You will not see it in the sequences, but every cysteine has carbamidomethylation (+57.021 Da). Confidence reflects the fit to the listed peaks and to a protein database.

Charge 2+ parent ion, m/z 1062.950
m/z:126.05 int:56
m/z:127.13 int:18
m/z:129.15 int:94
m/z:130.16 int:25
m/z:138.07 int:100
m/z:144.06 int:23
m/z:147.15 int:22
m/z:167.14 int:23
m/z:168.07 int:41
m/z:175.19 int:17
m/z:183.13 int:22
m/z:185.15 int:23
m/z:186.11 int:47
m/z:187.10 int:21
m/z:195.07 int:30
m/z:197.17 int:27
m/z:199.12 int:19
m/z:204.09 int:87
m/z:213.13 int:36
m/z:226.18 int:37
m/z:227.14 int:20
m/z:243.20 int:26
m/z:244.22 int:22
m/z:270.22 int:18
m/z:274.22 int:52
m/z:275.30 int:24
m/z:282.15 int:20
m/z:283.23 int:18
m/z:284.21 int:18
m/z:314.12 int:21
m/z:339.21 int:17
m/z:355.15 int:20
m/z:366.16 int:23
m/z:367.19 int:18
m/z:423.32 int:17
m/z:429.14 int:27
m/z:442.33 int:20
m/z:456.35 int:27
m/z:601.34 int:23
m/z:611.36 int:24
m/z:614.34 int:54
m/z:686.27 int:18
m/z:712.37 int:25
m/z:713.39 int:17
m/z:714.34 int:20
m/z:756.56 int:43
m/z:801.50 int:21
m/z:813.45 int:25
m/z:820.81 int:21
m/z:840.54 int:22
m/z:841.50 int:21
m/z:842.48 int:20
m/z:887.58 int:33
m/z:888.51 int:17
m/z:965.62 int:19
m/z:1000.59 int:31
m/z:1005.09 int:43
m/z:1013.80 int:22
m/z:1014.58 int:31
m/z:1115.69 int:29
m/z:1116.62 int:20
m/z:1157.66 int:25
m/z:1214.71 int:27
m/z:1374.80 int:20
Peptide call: DS[+79.9663]SDEHCVDISSVGTPLAR [60%]; or DSS[+79.9663]DEHCVDISSVGTPLAR [40%]
The doubt is over which residue is modified.
Observed mass: 2123.885 Da
Fragment matches (top candidate):
- y1, 175.19
- b2-H3PO4, 185.15
- y4, 456.35
- y6 or b11-H3PO4++, 614.34
- y14++ or b13++, 756.56
- b7-H3PO4, 813.45
- y9, 887.58
- y9 M+1, 888.51
- y10, 1000.59
- y11, 1115.69
- y11 M+1, 1116.62
- y12, 1214.71
- y13, 1374.80

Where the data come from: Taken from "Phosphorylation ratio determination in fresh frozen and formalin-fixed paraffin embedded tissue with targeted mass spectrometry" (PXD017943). Sampled organism(s): Homo sapiens. Conditions of this sample: material: fresh frozen brain tissue; clinical group: normal brain. The spectra were recorded on Orbitrap Fusion Lumos. Low-resolution MS/MS; allow 0.5 m/z on fragment masses.